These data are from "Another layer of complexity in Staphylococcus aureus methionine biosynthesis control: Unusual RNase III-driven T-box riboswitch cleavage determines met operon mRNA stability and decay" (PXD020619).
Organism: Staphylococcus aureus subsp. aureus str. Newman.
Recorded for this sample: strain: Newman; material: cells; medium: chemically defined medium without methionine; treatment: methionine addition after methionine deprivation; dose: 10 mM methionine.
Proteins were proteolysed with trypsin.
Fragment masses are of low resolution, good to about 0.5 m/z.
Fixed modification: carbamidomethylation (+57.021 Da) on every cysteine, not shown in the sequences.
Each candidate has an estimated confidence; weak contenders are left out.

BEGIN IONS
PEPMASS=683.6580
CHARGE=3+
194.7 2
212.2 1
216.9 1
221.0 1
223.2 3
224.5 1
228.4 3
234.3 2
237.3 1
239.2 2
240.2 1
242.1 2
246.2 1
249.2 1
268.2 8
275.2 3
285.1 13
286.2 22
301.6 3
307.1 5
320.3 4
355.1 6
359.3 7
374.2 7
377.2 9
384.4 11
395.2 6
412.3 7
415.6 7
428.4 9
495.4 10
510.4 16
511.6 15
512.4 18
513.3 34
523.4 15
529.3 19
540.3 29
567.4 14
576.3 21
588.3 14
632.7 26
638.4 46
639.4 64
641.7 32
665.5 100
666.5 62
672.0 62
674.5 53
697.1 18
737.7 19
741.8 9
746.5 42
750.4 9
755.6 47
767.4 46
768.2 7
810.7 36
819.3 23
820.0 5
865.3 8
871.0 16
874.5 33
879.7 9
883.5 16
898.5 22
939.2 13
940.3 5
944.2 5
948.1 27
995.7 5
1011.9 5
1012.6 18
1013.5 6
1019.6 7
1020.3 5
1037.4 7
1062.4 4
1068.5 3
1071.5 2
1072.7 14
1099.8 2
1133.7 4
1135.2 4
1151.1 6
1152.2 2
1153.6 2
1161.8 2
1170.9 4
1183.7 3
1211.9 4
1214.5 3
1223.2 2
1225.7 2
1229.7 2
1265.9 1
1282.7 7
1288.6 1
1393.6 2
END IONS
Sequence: YQHTTAATYNMQVQQEK(+8.01), 0.99
Chemical formula: C81[13C]6H133N23[15N]2O30S
Share of listed intensity explained: 60%
Protein match: Oligopeptidase F (pepF, A0A0H3KGB8)
Location: 224-240
Organism: Staphylococcus aureus
Measured neutral mass: 2047.952 Da
Order not shown by the fragments: Y1-Q2, H3-A6, A7-T8
Annotation: b2-NH3 at 275.2 | y5 2+ at 320.3 | y6 2+ at 384.4 | y3-NH3 at 395.2 | y3 at 412.3 | b9-H2O 2+ at 510.4 | b4-H2O at 512.4 | b4-NH3 at 513.3 | y4 at 540.3 | b10-H2O 2+ at 567.4 | b10 2+ at 576.3 | y9 2+ at 588.3 | y5 at 639.4 | b11 2+ at 641.7 | y11-H2O 2+ at 665.5 | y11 2+ at 674.5 | b13-H2O 2+ at 746.5 | y6-NH3 at 750.4 | b13 2+ at 755.6 | y6 at 767.4 | y6 M+1 at 768.2 | y14 2+ or b14-H2O 2+ at 810.7 | b14 2+ at 819.3 | b8 at 874.5 | y15 2+ at 879.7 | b15 2+ at 883.5 | y7 at 898.5 | b16-H2O 2+ at 939.2 | b16 2+ at 948.1 | y8 at 1012.6 | y8 M+1 at 1013.5 | b9-H2O at 1019.6 | b9 at 1037.4 | b11 at 1282.7